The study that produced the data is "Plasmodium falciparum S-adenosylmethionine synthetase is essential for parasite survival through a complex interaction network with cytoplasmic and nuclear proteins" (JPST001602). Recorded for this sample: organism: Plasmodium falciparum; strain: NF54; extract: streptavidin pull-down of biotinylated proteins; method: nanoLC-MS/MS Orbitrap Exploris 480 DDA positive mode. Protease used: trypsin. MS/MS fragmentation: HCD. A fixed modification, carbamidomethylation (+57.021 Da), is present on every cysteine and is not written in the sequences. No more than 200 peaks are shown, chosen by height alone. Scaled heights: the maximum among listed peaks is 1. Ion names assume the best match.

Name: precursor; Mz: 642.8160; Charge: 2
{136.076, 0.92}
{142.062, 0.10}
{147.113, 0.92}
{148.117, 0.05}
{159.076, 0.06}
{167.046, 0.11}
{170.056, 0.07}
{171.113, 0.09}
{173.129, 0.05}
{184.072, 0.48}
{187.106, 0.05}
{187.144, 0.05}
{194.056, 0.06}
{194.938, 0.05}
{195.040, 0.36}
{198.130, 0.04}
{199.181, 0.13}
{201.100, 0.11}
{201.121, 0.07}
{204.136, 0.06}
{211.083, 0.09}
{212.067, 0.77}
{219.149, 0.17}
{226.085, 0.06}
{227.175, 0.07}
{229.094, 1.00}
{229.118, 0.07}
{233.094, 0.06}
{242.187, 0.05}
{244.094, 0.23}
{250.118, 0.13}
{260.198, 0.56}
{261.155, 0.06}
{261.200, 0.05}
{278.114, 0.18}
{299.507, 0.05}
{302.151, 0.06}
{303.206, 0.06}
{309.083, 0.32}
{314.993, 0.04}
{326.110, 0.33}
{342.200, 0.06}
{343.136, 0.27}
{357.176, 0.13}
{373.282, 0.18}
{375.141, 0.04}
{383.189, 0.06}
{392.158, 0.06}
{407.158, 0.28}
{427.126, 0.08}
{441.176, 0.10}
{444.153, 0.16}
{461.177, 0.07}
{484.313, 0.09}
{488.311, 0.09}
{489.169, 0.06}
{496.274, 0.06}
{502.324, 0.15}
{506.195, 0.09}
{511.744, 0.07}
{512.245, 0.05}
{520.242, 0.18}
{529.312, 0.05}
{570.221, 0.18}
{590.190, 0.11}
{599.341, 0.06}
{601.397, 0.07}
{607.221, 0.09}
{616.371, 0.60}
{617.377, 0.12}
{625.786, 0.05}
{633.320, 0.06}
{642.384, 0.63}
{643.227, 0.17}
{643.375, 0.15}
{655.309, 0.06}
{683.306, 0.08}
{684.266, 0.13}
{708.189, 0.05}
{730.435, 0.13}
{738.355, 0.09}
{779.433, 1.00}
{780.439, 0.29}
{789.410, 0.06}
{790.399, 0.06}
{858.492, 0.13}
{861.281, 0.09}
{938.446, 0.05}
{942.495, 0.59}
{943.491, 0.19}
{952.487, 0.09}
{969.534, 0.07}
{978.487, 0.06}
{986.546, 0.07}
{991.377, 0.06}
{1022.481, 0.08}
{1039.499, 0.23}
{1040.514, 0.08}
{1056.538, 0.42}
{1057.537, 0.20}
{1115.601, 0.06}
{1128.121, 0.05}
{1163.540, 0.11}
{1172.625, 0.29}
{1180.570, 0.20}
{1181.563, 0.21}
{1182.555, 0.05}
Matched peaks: 147.113 is y1, 260.198 is y2, 373.282 is y3, 502.324 is y4, 616.371 is y5, 779.433 is y6, 942.495 is y7, 1056.538 is y8, 229.094 is b2, 343.136 is b3, 506.195 is b4, 242.187 is y2-18, 484.313 is y4-18, 599.341 is y5-17, 211.083 is b2-18, 212.067 is b2-17, 326.110 is b3-17, 489.169 is b4-17, 201.100 is a2, 199.181 is internal-II-28, 227.175 is internal-II, 244.094 is internal-NE, 250.118 is internal-NY-28, 278.114 is internal-NY, 357.176 is internal-NEI, 392.158 is internal-NNY, 407.158 is internal-YNE, 441.176 is internal-NYY, 520.242 is internal-YNEI, 570.221 is internal-YYNE, 136.076 is imm(Y), 148.117 is y1 isotope, 261.200 is y2 isotope, 617.377 is y5 isotope, 780.439 is y6 isotope, 943.491 is y7 isotope, 1057.537 is y8 isotope
Candidate: NNNYYNEIIK
Estimated confidence: 99%
Modified residues: none
Chemical formula: C57H85N15O19
Error: +2.2 ppm
Explained intensity: 59%
Backbone bonds with an ion: 8 of 9
Precursor neutral mass: 1283.617 Da
Residues the ladder does not order: none
Likely interfering peptide: IGEQQEIEVIK/2 at m/z 643.35, with 171.113 is b2, 488.311 is y4, 601.397 is y5, 730.435 is y6, 858.492 is y7, 1115.601 is y9, 1172.625 is y10